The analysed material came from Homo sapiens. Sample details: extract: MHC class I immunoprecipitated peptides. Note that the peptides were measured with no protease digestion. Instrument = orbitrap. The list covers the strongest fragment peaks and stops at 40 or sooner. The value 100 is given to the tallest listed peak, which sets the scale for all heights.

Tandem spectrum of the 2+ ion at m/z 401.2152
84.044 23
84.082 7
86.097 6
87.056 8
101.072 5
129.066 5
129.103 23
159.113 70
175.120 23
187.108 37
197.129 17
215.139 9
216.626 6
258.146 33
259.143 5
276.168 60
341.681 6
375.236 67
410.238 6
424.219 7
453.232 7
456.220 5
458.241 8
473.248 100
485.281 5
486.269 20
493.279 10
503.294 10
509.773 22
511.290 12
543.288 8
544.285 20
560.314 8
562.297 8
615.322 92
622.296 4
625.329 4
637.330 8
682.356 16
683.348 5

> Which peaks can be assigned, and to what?
159.11,a2
175.12,y1
187.11,b2
258.15,b3
456.22,y5-NH3
473.25,y5
544.29,y6
615.32,y7

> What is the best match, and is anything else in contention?
SVAAPGSGR (confidence 98%)

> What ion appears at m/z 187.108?
Assignment for m/z 187.108: b2, i.e. the first 2 residues (SV), charge 1+.

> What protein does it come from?
Plexin-B2 (PLXNB2, O15031), residues 283 to 291.